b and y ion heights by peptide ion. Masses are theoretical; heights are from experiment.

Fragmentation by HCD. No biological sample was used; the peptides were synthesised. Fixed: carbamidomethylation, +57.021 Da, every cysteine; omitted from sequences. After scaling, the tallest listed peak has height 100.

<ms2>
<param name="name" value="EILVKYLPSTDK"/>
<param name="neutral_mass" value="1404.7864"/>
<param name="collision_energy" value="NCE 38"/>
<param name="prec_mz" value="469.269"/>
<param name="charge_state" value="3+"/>
<productMz>147.113 243.134 262.140 274.140 356.218 363.187 450.219 455.286 476.261 547.272 660.356 746.445 823.420 951.515</productMz>
<RelativeIntensity>20 10 26 20 6 27 43 2 5 100 12 3 14 7</RelativeIntensity>
<assignment>"y1" "b2" "y2" "y5^2" "b3" "y3" "y4" "b4" "y8^2" "y5" "y6" "b6" "y7" "y8"</assignment>
</ms2>

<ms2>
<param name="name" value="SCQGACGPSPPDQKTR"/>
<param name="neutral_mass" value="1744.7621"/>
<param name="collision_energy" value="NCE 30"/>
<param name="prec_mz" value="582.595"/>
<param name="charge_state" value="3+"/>
<productMz>175.119 248.070 276.167 372.704 376.129 404.262 421.230 433.150 464.746 504.187 513.272 532.320 541.783 621.798 647.347 657.317 685.828 721.239 744.400 749.857 829.872 841.453 905.324 928.485 1025.537 1082.559</productMz>
<RelativeIntensity>3 50 6 5 8 2 77 2 2 5 15 17 27 43 2 17 100 2 29 80 2 61 2 8 14 12</RelativeIntensity>
<assignment>"y1" "b2" "y2" "y6^2" "b3" "y3" "y7^2" "b4" "y8^2" "b5" "y9^2" "y4" "y10^2" "y11^2" "y5" "y12^2" "y13^2" "b7" "y6" "y14^2" "y15^2" "y7" "b9" "y8" "y9" "y10"</assignment>
</ms2>

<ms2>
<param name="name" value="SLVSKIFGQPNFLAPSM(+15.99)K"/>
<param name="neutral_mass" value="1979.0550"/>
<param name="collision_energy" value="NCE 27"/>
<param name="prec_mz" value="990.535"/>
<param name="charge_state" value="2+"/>
<productMz>147.113 201.123 294.148 300.192 387.224 478.233 515.319 549.270 628.403 662.354 775.471 809.423 832.493 840.943 960.551 1020.518 1205.598 1352.667 1465.751 1502.837</productMz>
<RelativeIntensity>9 11 9 17 11 100 14 28 46 14 26 10 9 21 27 60 36 43 27 42</RelativeIntensity>
<assignment>"y1" "b2" "y2" "b3" "b4" "y4" "b5" "y5" "b6" "y6" "b7" "y7" "b8" "y15^2" "b9" "y9" "y11" "y12" "y13" "b14"</assignment>
</ms2>

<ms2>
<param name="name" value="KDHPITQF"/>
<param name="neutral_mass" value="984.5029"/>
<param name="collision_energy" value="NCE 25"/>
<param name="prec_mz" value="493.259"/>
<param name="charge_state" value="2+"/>
<productMz>166.086 244.129 294.145 296.166 346.690 381.188 395.193 410.719 478.241 508.277 591.325 605.329 692.373 742.388 820.431 857.415</productMz>
<RelativeIntensity>58 14 28 4 13 100 37 90 5 3 75 73 43 8 56 5</RelativeIntensity>
<assignment>"y1" "b2" "y2" "b5^2" "b6^2" "b3" "y3" "b7^2" "b4" "y4" "b5" "y5" "b6" "y6" "b7" "y7"</assignment>
</ms2>

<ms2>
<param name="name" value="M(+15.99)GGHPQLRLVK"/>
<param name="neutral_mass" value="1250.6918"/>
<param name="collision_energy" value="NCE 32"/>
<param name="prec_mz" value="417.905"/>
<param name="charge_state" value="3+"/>
<productMz>147.113 205.064 246.181 359.265 378.758 399.145 427.285 447.224 495.814 503.766 515.366 524.325 552.835 628.450 756.509 853.562</productMz>
<RelativeIntensity>23 3 3 2 3 4 100 4 7 2 6 3 17 22 19 38</RelativeIntensity>
<assignment>"y1" "b2" "y2" "y3" "y6^2" "b4" "y7^2" "b8^2" "y8^2" "b9^2" "y4" "y9^2" "y10^2" "y5" "y6" "y7"</assignment>
</ms2>

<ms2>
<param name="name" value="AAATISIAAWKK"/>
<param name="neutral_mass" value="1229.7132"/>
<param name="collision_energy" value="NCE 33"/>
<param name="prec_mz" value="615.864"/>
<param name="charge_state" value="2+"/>
<productMz>143.081 147.113 214.119 275.208 315.166 402.242 428.250 458.784 461.287 509.308 515.282 532.324 544.827 580.345 603.361 628.366 699.404 716.445 770.441 803.477 916.561 1017.609 1088.646</productMz>
<RelativeIntensity>42 13 23 17 27 3 3 8 17 11 2 15 17 7 28 1 1 20 2 100 43 29 19</RelativeIntensity>
<assignment>"b2" "y1" "b3" "y2" "b4" "y7^2" "b5" "y8^2" "y3" "y9^2" "b6" "y4" "y10^2" "y11^2" "y5" "b7" "b8" "y6" "b9" "y7" "y8" "y9" "y10"</assignment>
</ms2>

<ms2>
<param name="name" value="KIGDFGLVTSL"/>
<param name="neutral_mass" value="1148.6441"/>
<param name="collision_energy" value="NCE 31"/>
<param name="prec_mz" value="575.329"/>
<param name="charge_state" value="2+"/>
<productMz>132.102 219.134 242.186 299.208 320.182 366.208 414.235 415.742 419.250 466.266 561.303 618.325 731.409 830.477 931.525 1018.557</productMz>
<RelativeIntensity>34 100 2 2 23 4 12 1 2 9 9 19 94 82 37 13</RelativeIntensity>
<assignment>"y1" "y2" "b2" "b3" "y3" "b7^2" "b4" "b8^2" "y4" "b9^2" "b5" "b6" "b7" "b8" "b9" "b10"</assignment>
</ms2>

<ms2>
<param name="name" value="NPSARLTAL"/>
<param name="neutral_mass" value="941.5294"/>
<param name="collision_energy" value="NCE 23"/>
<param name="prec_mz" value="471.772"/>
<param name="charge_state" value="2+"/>
<productMz>132.102 203.139 212.103 299.135 304.187 366.224 370.706 406.225 414.751 573.372 639.357 644.409 731.441 740.405 811.442 828.494</productMz>
<RelativeIntensity>30 30 16 3 3 3 9 17 100 6 3 23 40 15 14 6</RelativeIntensity>
<assignment>"y1" "y2" "b2" "b3" "y3" "y7^2" "b7^2" "b8^2" "y8^2" "y5" "b6" "y6" "y7" "b7" "b8" "y8"</assignment>
</ms2>

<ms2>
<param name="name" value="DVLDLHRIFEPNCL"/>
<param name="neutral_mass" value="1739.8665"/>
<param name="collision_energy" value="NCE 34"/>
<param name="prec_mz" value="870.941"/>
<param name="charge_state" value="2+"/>
<productMz>132.102 215.103 292.133 328.187 406.175 425.233 443.214 481.775 503.228 555.309 556.298 619.830 632.271 668.356 693.357 725.378 763.893 805.393 849.458 962.542 1048.524 1109.610 1185.583 1238.653 1298.667 1413.694 1449.749 1526.778</productMz>
<RelativeIntensity>7 75 81 17 20 14 38 10 100 8 6 32 3 12 12 14 4 6 40 17 29 28 35 90 11 9 6 3</RelativeIntensity>
<assignment>"y1" "b2" "y2" "b3" "y3" "b7^2" "b4" "b8^2" "y4" "b9^2" "b5" "b10^2" "y5" "b11^2" "b6" "b12^2" "y12^2" "b13^2" "b7" "b8" "y8" "b9" "y9" "b10" "y10" "y11" "b12" "y12"</assignment>
</ms2>

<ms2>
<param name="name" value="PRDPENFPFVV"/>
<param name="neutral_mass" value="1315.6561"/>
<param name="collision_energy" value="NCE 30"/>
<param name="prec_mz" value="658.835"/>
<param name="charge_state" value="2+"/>
<productMz>118.086 217.155 254.161 355.167 369.188 428.701 461.276 477.227 550.762 595.283 600.296 608.344 709.326 856.395 953.448 1100.516 1199.584</productMz>
<RelativeIntensity>5 30 4 6 6 30 25 88 39 6 8 4 27 100 3 72 7</RelativeIntensity>
<assignment>"y1" "y2" "b2" "b6^2" "b3" "b7^2" "y4" "b8^2" "b9^2" "b5" "b10^2" "y5" "b6" "b7" "b8" "b9" "b10"</assignment>
</ms2>

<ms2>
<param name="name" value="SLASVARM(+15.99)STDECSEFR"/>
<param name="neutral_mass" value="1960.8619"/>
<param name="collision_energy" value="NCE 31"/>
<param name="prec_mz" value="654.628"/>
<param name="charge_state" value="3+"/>
<productMz>175.119 201.123 226.119 272.160 322.187 359.193 538.262 698.293 717.293 752.811 802.346 827.335 845.862 881.380 942.362</productMz>
<RelativeIntensity>3 35 1 9 7 2 5 7 4 19 12 11 41 100 7</RelativeIntensity>
<assignment>"y1" "b2" "y3^2" "b3" "y2" "b4" "y4" "y5" "y11^2" "y12^2" "y13^2" "y6" "y14^2" "y15^2" "y7"</assignment>
</ms2>

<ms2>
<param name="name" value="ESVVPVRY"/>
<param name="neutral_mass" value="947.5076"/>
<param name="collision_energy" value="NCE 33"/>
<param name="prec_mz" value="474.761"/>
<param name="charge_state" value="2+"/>
<productMz>182.081 217.082 267.655 316.150 338.182 437.251 534.303 633.372 732.440 819.472</productMz>
<RelativeIntensity>1 5 12 5 2 4 100 20 9 2</RelativeIntensity>
<assignment>"y1" "b2" "y4^2" "b3" "y2" "y3" "y4" "y5" "y6" "y7"</assignment>
</ms2>

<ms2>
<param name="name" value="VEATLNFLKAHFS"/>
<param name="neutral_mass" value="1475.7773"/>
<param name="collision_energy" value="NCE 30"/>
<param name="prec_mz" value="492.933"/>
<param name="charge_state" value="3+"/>
<productMz>106.050 229.118 253.118 300.155 390.177 425.235 461.214 482.256 514.287 538.798 544.311 589.309 624.840 628.330 689.362 702.393 849.462 963.505 1076.589 1177.636</productMz>
<RelativeIntensity>5 100 38 7 23 7 25 29 3 34 2 70 100 5 47 37 32 45 12 4</RelativeIntensity>
<assignment>"y1" "b2" "y2" "b3" "y3" "y7^2" "y4" "y8^2" "b5" "y9^2" "b10^2" "y5" "y11^2" "b6" "y12^2" "y6" "y7" "y8" "y9" "y10"</assignment>
</ms2>

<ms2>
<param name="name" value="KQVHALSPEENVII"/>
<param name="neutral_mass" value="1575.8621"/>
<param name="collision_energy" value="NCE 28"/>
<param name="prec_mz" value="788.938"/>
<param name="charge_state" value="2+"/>
<productMz>245.186 356.229 493.288 495.772 560.293 564.325 617.315 666.849 677.409 723.391 764.441 813.435 900.467 990.537 1119.579 1233.622 1332.691</productMz>
<RelativeIntensity>12 3 5 4 16 4 94 100 13 27 16 3 1 4 5 7 9</RelativeIntensity>
<assignment>"y2" "b3" "b4" "b9^2" "b10^2" "b5" "b11^2" "b12^2" "b6" "b13^2" "b7" "y7" "y8" "b9" "b10" "b11" "b12"</assignment>
</ms2>